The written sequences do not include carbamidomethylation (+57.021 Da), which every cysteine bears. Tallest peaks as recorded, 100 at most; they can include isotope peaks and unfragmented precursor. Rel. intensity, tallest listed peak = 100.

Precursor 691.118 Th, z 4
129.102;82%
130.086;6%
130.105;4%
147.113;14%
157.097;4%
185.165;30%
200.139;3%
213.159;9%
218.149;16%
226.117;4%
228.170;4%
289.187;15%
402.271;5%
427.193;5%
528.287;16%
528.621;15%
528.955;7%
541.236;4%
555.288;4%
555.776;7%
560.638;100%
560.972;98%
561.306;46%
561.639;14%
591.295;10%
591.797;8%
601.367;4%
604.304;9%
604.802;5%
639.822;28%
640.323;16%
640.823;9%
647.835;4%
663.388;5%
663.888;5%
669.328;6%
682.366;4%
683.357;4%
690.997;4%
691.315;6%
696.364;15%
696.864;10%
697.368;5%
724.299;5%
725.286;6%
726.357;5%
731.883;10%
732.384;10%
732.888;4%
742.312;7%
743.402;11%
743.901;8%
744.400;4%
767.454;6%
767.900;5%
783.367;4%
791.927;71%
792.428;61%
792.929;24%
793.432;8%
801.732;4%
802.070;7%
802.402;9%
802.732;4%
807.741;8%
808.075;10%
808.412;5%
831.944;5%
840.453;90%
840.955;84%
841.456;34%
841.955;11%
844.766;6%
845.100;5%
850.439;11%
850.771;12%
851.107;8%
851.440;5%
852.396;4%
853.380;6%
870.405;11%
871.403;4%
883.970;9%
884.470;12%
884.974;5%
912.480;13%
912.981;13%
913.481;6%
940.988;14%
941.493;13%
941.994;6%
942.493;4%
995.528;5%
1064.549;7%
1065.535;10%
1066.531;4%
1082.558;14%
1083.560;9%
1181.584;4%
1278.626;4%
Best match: LVKPGASNNGGSPPCVVRGGAGGAGAALAAK
Conf.: 99%
Other possibilities: none
PTMs: only the fixed ones
Molecular formula: C116H197N39O37S
Bonds covered: 14 of 30
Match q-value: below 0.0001
Protein: Ataxin-2-like protein (LOC113495904, A0A7E5VQT9)
Species: Trichoplusia ni
Peak labels:
m/z 147.11: y1
m/z 218.15: y2
m/z 289.19: y3
m/z 402.27: y4
m/z 601.37: y7
m/z 663.39: y16^2+
m/z 743.40: y17^2+
m/z 791.93: y18^2+
m/z 528.29: y18^3+
m/z 840.45: y19^2+
m/z 560.64: y19^3+
m/z 883.97: y20^2+
m/z 912.48: y21^2+
m/z 940.99: y22^2+
m/z 807.74: y28^3+
m/z 850.44: y29^3+
m/z 213.16: b2
m/z 995.53: b11
m/z 1082.56: b12
m/z 129.10: y1-H2O
m/z 130.09: y1-NH3
m/z 200.14: y2-H2O
m/z 831.94: y19-NH3^2+
m/z 1064.55: b12-H2O
m/z 1065.54: b12-NH3
m/z 185.17: a2
m/z 226.12: PGA internal
m/z 228.17: VK internal
m/z 427.19: PGASN internal
m/z 541.24: PGASNN internal
m/z 130.11: y1-H2O isotope
m/z 528.62: y18^3+ isotope
m/z 528.96: y18^3+ 2nd isotope
m/z 560.97: y19^3+ isotope
m/z 561.31: y19^3+ 2nd isotope
m/z 561.64: y19^3+ 3rd isotope
m/z 663.89: y16^2+ isotope
m/z 743.90: y17^2+ isotope
m/z 744.40: y17^2+ 2nd isotope
m/z 792.43: y18^2+ isotope
m/z 792.93: y18^2+ 2nd isotope
m/z 793.43: y18^2+ 3rd isotope
m/z 808.08: y28^3+ isotope
m/z 808.41: y28^3+ 2nd isotope
m/z 840.96: y19^2+ isotope
m/z 841.46: y19^2+ 2nd isotope
m/z 841.96: y19^2+ 3rd isotope
m/z 850.77: y29^3+ isotope
m/z 851.11: y29^3+ 2nd isotope
m/z 851.44: y29^3+ 3rd isotope
m/z 884.47: y20^2+ isotope
m/z 884.97: y20^2+ 2nd isotope
m/z 912.98: y21^2+ isotope
m/z 913.48: y21^2+ 2nd isotope
m/z 941.49: y22^2+ isotope
m/z 941.99: y22^2+ 2nd isotope
m/z 942.49: y22^2+ 3rd isotope
m/z 1066.53: b12-NH3 isotope
m/z 1083.56: b12 isotope

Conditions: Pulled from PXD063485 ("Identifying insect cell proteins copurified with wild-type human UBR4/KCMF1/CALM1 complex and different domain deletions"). Origin (species): Trichoplusia ni. Recorded for this sample: strain: High Five cells; material: purified recombinant human UBR4/KCMF1/CALM1 complex with copurified insect proteins; extract: HisTrap affinity and size-exclusion purification. Protein digestion was performed with trypsin. Recorded with HCD fragmentation (instrument: Orbitrap Exploris 480).